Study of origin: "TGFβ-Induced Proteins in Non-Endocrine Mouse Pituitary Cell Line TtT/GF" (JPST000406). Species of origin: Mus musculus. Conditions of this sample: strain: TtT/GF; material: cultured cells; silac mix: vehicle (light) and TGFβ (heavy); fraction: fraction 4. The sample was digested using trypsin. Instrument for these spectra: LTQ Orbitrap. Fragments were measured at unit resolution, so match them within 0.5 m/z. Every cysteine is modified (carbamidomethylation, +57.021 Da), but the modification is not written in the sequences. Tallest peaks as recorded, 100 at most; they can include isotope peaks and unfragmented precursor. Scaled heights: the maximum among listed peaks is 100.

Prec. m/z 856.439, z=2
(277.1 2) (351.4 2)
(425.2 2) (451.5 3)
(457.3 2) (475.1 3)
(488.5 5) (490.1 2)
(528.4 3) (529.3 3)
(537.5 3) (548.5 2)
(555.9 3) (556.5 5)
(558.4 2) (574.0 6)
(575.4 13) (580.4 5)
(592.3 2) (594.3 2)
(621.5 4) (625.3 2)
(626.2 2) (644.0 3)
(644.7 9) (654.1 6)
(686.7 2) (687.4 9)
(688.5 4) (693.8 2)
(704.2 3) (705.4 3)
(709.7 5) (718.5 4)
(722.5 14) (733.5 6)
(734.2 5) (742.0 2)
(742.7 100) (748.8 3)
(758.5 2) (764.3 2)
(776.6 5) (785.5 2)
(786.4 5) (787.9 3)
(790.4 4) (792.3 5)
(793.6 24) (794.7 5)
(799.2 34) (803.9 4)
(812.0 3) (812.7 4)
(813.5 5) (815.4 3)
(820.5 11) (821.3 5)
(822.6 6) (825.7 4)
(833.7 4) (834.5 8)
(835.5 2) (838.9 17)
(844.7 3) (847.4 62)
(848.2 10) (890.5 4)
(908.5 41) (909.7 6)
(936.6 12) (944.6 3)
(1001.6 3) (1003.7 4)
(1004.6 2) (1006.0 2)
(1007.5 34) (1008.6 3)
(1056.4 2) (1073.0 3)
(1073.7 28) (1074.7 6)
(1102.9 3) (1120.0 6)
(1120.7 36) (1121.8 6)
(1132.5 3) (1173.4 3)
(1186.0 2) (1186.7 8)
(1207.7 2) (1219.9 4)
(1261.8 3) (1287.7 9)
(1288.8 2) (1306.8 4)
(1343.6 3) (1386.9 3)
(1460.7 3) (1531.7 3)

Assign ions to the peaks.
p-18^2 847.4, y8 908.5, y10 1120.7, y9 1007.5, y7 793.6, y6 722.5, y5 575.4, b6-18 687.4, y10 iso1 1121.8, y4 488.5, y7 iso1 794.7, b7-18 786.4, b6-18 iso1 688.5, y12 1306.8, y8-18 890.5, b13 1460.7, y9 iso1 1008.6, y5-17 558.4, b5 592.3, y3 351.4

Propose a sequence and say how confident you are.
EFESVLVDAFSHVAR(+6)
Confidence in the match: 0.99
Other contenders: nothing close

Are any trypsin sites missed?
Missed sites: 0.

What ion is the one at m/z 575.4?
m/z 575.4 is due to y5, that is, the last 5 residues (SHVAR), charge 1+.

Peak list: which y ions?
y3, y4, y5, y6, y7, y8, y9, y10 and y12.